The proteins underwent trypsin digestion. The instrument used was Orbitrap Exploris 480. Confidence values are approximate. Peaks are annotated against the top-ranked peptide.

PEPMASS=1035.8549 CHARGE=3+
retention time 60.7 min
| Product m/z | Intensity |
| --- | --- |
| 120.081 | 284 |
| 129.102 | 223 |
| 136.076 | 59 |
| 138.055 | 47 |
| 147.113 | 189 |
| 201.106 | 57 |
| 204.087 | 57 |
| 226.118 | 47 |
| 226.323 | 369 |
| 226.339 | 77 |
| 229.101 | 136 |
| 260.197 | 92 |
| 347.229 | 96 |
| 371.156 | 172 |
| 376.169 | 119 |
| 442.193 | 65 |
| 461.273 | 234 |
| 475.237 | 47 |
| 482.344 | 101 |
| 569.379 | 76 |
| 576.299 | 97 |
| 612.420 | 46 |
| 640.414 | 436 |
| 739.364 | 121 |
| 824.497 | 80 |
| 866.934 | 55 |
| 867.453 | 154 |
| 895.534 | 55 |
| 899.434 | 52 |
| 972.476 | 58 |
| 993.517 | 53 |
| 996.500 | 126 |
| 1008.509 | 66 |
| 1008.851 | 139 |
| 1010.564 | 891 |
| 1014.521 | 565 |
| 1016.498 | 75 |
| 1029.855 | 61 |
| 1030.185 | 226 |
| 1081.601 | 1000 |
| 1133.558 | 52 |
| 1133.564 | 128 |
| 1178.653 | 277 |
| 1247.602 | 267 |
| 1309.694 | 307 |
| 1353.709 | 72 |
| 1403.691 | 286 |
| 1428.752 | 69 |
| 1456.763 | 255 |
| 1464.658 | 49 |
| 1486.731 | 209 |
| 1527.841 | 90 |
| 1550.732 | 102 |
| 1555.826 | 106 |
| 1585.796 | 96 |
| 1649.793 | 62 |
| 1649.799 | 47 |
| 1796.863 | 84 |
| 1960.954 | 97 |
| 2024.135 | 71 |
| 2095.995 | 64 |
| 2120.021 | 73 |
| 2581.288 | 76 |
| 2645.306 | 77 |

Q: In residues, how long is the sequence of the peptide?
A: Its length is 28 residues.

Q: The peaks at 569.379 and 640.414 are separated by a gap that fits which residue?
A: Delta = 71.035; match: alanine (A) (residue mass 71.037).

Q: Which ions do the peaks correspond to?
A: 147.113 is y1, 260.197 is y2, 347.229 is y3, 461.273 is y4, 576.299 is y5, 739.364 is y6, 867.453 is y7, 996.500 is y8, 1133.558 is y9, 1247.602 is y10, 1403.691 is y12, 1550.732 is y13, 1649.793 is y14, 1796.863 is y15, 2095.995 is y18, 482.344 is b4, 569.379 is b5, 640.414 is b6, 824.497 is b8, 895.534 is b9, 1010.564 is b10, 1081.601 is b11, 1178.653 is b12, 1309.694 is b13, 1456.763 is b14, 1555.826 is b15, 2645.306 is b24, 129.102 is y1-H2O, 1486.731 is y13-CH4SO, 1585.796 is y14-CH4SO, 1960.954 is y17-CH4SO, 120.081 is b2-NH3^2+, 2581.288 is b24-CH4SO, 612.420 is a6, 1527.841 is a15, 1014.521 is p-CH4SO^3+, 1029.855 is p-H2O^3+, 1030.185 is p-NH3^3+, 201.106 is int PM-CO, 229.101 is int PM, 371.156 is int PSAD, 376.169 is int PMF, 442.193 is int PSADA, 475.237 is int PMFV, 136.076 is imm Y

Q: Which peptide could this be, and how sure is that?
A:
1. RVIISAPSADAPMFVM[+15.9949]GVNHEKYDNSLK (0.99)

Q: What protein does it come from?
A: Glyceraldehyde-3-phosphate dehydrogenase (Gapdh, P04797), residues 116 to 143; the same sequence is also encoded elsewhere (other genes: 5).

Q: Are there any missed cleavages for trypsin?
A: missed=2; after R1 and K22.

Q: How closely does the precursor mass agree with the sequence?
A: The computed m/z is 1035.8547; the error is therefore +0.2 ppm.